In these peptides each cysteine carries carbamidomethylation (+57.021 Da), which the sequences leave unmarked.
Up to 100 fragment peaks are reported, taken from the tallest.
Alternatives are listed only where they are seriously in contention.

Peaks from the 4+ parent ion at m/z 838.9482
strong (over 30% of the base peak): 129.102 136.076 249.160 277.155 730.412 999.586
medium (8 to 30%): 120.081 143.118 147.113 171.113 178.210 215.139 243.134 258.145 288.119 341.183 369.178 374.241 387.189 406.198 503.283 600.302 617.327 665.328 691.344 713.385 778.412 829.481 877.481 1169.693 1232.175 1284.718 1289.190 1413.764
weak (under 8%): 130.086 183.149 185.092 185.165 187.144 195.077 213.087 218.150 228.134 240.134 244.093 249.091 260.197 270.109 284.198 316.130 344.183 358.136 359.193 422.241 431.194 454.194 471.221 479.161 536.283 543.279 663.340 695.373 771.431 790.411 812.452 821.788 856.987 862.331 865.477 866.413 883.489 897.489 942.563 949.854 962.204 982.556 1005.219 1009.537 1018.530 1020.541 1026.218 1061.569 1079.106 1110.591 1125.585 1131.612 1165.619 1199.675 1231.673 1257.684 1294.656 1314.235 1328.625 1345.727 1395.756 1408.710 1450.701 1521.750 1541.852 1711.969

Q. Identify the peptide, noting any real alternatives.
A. YLETGVLDGGKTM(+15.99)FLGLKEDGLGLVLNENLK
Estimated probability: 99%

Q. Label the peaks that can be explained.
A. 249.160: a2; 136.076: Imm-Y; 129.102: y1-H2O; 730.412: y6; 277.155: b2; 999.586: y9; 829.481: y7; 617.327: y5; 691.344: b13 2+; 120.081: Imm-F; 1169.693: y11; 143.118: internal LG-CO; 1284.718: y12; 713.385: y6-NH3; 147.113: y1; 1413.764: y13; 1232.175: y23 2+ isotope; 258.145: internal KE; 374.241: y3; 171.113: internal LG; 600.302: y5-NH3; 406.198: b3; 243.134: internal LE; 288.119: internal ETG; 387.189: internal ETGV; 503.283: y4; 1289.190: y24 2+; 215.139: internal LE-CO; 942.563: y8; 771.431: y14 2+; 1541.852: y14; 260.197: y2; 130.086: y1-NH3; 1345.727: y25 2+; 1711.969: y16; 1231.673: y23 2+; 982.556: y9-NH3; 228.134: internal LN; 244.093: internal NE; 1026.218: y29 3+; 1395.756: y13-H2O; 812.452: y7-NH3; 1199.675: y23-CH4SO 2+; 249.091: internal TM(+15.99); 897.489: y25 3+; 663.340: b6; 270.109: internal ETG-H2O; 471.221: internal LNEN; 240.134: internal KE-H2O; 284.198: internal LGL; 358.136: internal NEN; 344.183: internal LET

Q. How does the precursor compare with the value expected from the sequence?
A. The calculated m/z comes out at 838.9482, for an error of 0.0 ppm.

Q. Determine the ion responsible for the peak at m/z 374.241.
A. It is y3 at m/z 374.241: the last 3 residues (NLK), charge 1+.